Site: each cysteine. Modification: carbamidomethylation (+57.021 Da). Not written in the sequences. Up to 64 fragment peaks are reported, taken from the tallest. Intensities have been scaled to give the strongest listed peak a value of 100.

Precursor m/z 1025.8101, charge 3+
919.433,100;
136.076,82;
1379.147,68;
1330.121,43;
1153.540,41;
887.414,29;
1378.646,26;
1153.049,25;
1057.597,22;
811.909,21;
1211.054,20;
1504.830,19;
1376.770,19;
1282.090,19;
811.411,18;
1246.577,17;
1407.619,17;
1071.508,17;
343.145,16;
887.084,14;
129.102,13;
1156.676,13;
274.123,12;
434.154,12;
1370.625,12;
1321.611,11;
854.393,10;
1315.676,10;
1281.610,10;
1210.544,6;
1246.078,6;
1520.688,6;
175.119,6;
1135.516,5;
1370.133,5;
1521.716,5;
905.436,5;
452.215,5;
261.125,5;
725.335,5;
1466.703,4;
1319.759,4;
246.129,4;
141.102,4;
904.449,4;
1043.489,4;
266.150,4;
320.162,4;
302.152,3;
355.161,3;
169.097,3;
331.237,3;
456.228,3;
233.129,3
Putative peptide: GVYPPAADYGNYADRPTSNLVEAFSNMR (fairly confident, 90%)
PTMs: none
Backbone bonds with an ion: 12 of 27
Taxon: Solanum lycopersicum
Order not shown by the fragments: G1-Y3, G10-Y12, A13-D14, R15-V21, A23-M27
Assigned peaks: 175.119 y1 | 725.335 y6 | 854.393 y7 | 811.411 y14^2+ | 904.449 y16^2+ | 1071.508 y19^2+ | 1153.049 y20^2+ | 1210.544 y21^2+ | 1246.078 y22^2+ | 1281.610 y23^2+ | 1330.121 y24^2+ | 1378.646 y25^2+ | 919.433 y25^3+ | 320.162 b3 | 1370.133 y25-NH3^2+ | 302.152 b3-H2O | 1321.611 b13-H2O | 129.102 a2 | 266.150 int PPA | 355.161 int PAAD | 452.215 int PPAAD | 136.076 imm. Y | 811.909 y14^2+ isotope | 1370.625 y25-NH3^2+ isotope | 1379.147 y25^2+ isotope
Likely co-fragmented peptide: ICCIGAGYVGGPTMAVIALK [z=2] - 274.123 b2 | 331.237 y3 | 434.154 b3 | 1156.676 y12 | 1376.770 y14 | 1504.830 y16

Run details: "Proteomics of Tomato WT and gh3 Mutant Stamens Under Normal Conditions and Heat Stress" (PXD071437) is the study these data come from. The specimen is from Solanum lycopersicum. Experimental condition: strain: Micro-Tom; material: stamens from 10 mm floral buds. Proteins were subjected to digestion with trypsin. The data come from Q Exactive.